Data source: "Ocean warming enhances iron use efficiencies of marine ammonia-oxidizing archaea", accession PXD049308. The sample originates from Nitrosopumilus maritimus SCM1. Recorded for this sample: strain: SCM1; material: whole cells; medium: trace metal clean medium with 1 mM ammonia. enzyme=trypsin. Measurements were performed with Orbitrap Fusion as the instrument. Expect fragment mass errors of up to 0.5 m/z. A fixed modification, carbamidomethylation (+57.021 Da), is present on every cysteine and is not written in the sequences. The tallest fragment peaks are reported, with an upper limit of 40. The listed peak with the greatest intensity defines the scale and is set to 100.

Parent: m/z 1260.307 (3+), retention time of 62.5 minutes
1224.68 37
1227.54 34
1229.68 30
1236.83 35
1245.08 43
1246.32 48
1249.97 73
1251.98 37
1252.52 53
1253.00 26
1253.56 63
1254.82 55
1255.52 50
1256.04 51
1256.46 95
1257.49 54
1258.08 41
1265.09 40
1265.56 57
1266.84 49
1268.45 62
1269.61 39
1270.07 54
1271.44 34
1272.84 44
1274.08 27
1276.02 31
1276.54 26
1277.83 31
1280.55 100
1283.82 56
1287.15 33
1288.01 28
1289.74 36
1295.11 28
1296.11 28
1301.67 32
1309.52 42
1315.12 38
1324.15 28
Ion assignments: no assignments
ID: TSVPQYHQAITNVQQEFIQAYENIADSTLTLQK, 60%
Neutral mass: 3777.899 Da